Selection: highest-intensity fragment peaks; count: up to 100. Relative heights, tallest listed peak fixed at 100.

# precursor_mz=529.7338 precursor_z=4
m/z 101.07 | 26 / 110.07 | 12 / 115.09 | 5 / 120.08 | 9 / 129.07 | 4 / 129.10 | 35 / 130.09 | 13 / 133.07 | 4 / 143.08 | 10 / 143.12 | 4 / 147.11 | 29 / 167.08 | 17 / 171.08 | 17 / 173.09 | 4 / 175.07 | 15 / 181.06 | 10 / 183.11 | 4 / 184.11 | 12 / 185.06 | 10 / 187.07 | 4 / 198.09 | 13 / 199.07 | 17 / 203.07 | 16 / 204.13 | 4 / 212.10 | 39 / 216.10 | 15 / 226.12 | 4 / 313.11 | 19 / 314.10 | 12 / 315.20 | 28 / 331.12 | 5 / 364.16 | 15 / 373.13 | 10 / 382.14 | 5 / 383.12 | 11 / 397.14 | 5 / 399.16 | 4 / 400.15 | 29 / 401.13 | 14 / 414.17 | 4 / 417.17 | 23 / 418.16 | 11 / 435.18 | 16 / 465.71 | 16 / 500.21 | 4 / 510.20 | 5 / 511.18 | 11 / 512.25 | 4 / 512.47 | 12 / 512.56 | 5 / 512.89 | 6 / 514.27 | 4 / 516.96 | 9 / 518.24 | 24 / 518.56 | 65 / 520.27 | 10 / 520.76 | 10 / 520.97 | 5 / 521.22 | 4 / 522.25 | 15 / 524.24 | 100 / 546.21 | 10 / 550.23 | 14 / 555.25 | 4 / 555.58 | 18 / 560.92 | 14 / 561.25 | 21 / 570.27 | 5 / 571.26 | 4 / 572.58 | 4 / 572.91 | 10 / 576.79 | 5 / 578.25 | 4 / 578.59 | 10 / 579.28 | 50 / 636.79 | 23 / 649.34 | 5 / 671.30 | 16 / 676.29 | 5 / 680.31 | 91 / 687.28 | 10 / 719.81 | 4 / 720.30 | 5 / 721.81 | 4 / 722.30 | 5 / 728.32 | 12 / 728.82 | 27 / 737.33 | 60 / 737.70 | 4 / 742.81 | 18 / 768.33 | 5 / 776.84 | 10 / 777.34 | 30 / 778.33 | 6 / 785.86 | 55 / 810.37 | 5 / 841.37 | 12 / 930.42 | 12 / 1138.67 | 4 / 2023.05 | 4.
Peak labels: 147.11 -> y1+, 204.13 -> y2+, 364.16 -> y3+, 550.23 -> y5+, 687.28 -> y6+, 930.42 -> y8+, 465.71 -> y8++, 522.25 -> y9++, 579.28 -> y10++, 636.79 -> y11++, 680.31 -> y12++, 737.33 -> y13++, 785.86 -> y14++, 524.24 -> y14+++, 216.10 -> b2+, 331.12 -> b3+, 418.16 -> b4+, 546.21 -> b5+, 129.10 -> y1-H2O+, 130.09 -> y1-NH3+, 570.27 -> y10-H2O++, 671.30 -> y12-H2O++, 728.32 -> y13-H2O++, 728.82 -> y13-NH3++, 776.84 -> y14-H2O++, 777.34 -> y14-NH3++, 841.37 -> y15-NH3++, 198.09 -> b2-H2O+, 199.07 -> b2-NH3+, 313.11 -> b3-H2O+, 314.10 -> b3-NH3+, 400.15 -> b4-H2O+, 401.13 -> b4-NH3+, 101.07 -> a1+, 175.07 -> SD-CO internal, 184.11 -> PN-CO internal, 185.06 -> SD-H2O internal, 187.07 -> GE internal, 203.07 -> SD internal, 212.10 -> PN internal, 226.12 -> QP internal, 110.07 -> imm H
Likeliest peptide: QSDSQPNSDNLSRHGEC(+57.02)GK [99%]
Modifications: carbamidomethylation on C17
Chemical formula: C81H130N30O35S
Matched intensity: 63%
Bond coverage: 15 of 18
Organism: Homo sapiens
Neutral mass: 2114.906 Da
Order taken from the database: Q1-S2, S12-R13, G15-E16

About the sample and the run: The analysed material came from Homo sapiens. Sample conditions: material: colorectal tissue, microdissected cells (FFPE); clinical group: adenoma. Proteolytic enzyme: trypsin. Peptide fragmentation: HCD.